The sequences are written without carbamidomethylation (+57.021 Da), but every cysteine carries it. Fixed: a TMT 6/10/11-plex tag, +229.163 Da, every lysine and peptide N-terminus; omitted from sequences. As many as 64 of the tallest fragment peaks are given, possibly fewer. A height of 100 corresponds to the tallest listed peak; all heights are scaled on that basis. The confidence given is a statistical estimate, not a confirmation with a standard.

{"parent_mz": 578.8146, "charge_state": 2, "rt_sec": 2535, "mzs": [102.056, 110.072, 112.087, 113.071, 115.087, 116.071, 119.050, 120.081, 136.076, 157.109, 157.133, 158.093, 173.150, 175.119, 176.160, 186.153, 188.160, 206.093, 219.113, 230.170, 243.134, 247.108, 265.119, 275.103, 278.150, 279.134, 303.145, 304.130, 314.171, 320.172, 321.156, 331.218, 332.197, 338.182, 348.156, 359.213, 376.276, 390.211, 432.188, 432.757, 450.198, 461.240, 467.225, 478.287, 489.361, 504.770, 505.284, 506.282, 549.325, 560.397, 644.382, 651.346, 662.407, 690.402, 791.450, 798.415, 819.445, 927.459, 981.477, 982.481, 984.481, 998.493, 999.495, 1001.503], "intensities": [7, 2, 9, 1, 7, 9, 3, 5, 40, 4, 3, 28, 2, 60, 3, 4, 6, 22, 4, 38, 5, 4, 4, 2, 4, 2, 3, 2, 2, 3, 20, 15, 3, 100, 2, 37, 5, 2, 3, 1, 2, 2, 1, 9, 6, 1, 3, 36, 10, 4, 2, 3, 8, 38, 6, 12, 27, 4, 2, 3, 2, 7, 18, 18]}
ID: EFALEYR (0.95)
PTMs: only the fixed ones
Chemical formula: C51[13C]4H82N11[15N]O15
Monoisotopic mass: 1155.6127 Da
Error: +1.7 ppm
Matched intensity: 76%
Cleavages seen: 5 of 6
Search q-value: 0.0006
Residues the ladder does not order: A3-L4
Labelled peaks: 102.056 = imm(E) | 112.087 = imm(R-NH3) | 120.081 = imm(F) | 136.076 = imm(Y) | 157.109 = y1-H2O+ | 158.093 = y1-NH3+ | 175.119 = y1+ | 219.113 = int(FA) | 230.170 = cleaved tag | 243.134 = int(LE) | 314.171 = int(ALE) | 320.172 = y2-H2O+ | 321.156 = y2-NH3+ | 331.218 = a1+ | 332.197 = int(FAL) | 338.182 = y2+ | 359.213 = b1+ | 450.198 = y3-NH3+ | 461.240 = int(FALE) | 467.225 = y3+ | 478.287 = a2+ | 506.282 = b2+ | 549.325 = a3+ | 651.346 = y5+ | 662.407 = a4+ | 690.402 = b4+ | 791.450 = a5+ | 798.415 = y6+ | 819.445 = b5+

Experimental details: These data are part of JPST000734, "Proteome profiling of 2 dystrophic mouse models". Sample from Mus musculus. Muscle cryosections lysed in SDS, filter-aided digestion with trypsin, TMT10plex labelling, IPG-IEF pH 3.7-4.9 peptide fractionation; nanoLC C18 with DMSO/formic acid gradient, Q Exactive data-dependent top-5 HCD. Conditions of this sample: strain: C57BL/6 background; material: tibialis anterior muscle; health: mixed: healthy and Duchenne muscular dystrophy models; time: 16 weeks of age; multiplexed genotypes: wild type, mdx, mdx52 (3 mice each); fraction: IEF fraction 46. The digest was prepared with trypsin. The fragmentation method was HCD, and the measurements were made on Q Exactive.